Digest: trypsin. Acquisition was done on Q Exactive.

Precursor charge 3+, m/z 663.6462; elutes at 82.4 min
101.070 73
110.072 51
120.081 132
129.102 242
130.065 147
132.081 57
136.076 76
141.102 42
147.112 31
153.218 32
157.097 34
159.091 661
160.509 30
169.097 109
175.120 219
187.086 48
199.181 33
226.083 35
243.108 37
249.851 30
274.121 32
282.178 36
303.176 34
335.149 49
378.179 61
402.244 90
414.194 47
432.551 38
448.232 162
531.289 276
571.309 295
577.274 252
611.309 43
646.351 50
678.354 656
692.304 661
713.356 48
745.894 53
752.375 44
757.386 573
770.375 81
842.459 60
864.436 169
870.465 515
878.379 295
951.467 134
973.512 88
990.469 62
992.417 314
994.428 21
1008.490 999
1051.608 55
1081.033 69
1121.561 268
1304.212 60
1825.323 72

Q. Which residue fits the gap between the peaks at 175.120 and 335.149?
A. The peaks are 160.029 apart, matching cysteine (C) with carbamidomethylation with residue mass 160.031.

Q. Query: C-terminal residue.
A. The residue is arginine (R).

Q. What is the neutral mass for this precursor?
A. Applying (m/z − 1.00728) × 3 yields 1987.917 Da.

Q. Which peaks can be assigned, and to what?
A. {"imm(Q)": 101.070, "imm(W)": 159.091, "y_1": 175.120, "y_2": 335.149, "b_4": 414.194, "y_3": 448.232, "y_4": 577.274, "y_5": 692.304, "b_6": 713.356, "b_7-H2O": 752.375, "b_7": 770.375, "y_6": 878.379, "y_7": 992.417}

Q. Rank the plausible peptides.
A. NPTTWLGVQNWDELC[+57.0215]R [firm]

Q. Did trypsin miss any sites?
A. It has none.

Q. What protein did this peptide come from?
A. Dynein axonemal heavy chain 7 (Dhc36C, A0A6H2EJG3), residues 3304 to 3319.

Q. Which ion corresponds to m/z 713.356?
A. Ion: b_6. m/z: 713.356. Corresponds to the first 6 residues (NPTTWL), charge 1+.